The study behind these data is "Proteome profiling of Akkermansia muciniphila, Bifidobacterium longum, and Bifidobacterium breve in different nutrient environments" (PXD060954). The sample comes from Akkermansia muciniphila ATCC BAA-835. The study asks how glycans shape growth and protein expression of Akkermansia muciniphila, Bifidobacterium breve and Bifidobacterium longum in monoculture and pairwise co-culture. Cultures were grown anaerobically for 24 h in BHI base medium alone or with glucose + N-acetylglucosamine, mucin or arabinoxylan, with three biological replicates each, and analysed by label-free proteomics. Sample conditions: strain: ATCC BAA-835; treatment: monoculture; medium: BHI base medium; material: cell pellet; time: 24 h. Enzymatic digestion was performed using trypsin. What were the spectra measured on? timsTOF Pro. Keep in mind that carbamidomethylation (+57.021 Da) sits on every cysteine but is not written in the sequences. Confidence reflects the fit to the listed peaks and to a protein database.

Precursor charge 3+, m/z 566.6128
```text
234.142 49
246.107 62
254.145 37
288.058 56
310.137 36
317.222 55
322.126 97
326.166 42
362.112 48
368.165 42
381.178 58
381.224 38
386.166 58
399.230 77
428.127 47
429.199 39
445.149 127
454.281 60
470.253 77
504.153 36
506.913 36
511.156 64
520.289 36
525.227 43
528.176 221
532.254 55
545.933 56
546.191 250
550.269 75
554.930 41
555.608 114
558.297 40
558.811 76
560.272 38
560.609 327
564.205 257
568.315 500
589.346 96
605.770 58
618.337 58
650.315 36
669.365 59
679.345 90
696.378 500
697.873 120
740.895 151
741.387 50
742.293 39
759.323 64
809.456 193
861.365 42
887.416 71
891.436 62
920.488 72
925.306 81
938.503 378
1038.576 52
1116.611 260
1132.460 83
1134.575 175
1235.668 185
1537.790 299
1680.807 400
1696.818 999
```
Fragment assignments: 317.222: y3, 454.281: y4, 568.315: y5, 696.378: y6, 809.456: y7, 938.503: y8, 1235.668: y11, 618.337: y11^2, 740.895: y14^2, 1537.790: y15, 362.112: b4, 564.205: b6, 679.345: y6-NH3, 920.488: y8-H2O, 1116.611: y10-H2O, 558.811: y10-H2O^2, 445.149: b5-H2O, 546.191: b6-H2O, 560.609: p-H2O^3, 246.107: internal-SGT
Top candidate: CGSGTTPVELQNHGIK
Reliability: 99%
Modified residues: only the fixed ones
Elemental formula: C70H116N22O25S
Monoisotopic mass: 1696.8203 Da
Precursor error: -2.2 ppm
Bonds covered: 11 of 15
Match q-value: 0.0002
Protein: site-specific DNA-methyltransferase (cytosine-N(4)-specific) (Amuc_0325, B2UMV9)
Position in protein: 62-77
Precursor neutral mass: 1696.817 Da
Order not shown by the fragments: S3-G4, P7-V8, G14-K16